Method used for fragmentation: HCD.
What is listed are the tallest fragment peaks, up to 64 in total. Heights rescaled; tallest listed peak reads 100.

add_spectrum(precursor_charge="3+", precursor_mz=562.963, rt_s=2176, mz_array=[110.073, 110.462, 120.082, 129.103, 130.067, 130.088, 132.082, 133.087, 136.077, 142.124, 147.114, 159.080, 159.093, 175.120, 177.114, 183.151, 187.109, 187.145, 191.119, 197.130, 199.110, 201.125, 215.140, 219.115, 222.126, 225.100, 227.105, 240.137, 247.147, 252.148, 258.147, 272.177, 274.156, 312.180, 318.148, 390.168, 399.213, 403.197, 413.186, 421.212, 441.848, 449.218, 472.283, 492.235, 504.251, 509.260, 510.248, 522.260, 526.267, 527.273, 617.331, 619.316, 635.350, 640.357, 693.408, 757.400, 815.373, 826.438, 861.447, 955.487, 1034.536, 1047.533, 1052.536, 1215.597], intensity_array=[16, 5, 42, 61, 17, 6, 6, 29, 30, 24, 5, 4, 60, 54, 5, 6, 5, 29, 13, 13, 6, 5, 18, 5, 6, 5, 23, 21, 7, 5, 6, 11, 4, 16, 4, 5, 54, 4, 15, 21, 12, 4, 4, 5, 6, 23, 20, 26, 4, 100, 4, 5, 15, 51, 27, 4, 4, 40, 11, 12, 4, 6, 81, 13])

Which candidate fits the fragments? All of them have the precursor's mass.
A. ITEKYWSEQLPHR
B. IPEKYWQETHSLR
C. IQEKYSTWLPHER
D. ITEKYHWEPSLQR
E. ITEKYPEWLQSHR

Answer: E

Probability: 99%
Annotation: 527.273 -> y4, 1052.536 -> y8, 159.093 -> Imm-W, 399.213 -> y3, 175.120 -> y1, 640.357 -> y5, 826.438 -> y6, 136.077 -> Imm-Y, 187.145 -> a2, 522.260 -> internal TEKY, 509.260 -> y4-18, 227.105 -> internal PE, 421.212 -> internal EKY, 240.137 -> internal EK-18, 510.248 -> y4-17, 215.140 -> b2, 110.073 -> Imm-H, 312.180 -> y2, 635.350 -> b5, 413.186 -> internal PEW, 1215.597 -> y9, 197.130 -> b2-18, 955.487 -> y7, 861.447 -> b7, 1047.533 -> b8, 258.147 -> internal EK, 199.110 -> internal PE-28, 390.168 -> internal YPE, 225.100 -> internal SH, 617.331 -> b5-18, 1034.536 -> y8-18, 526.267 -> internal PEWL, 472.283 -> b4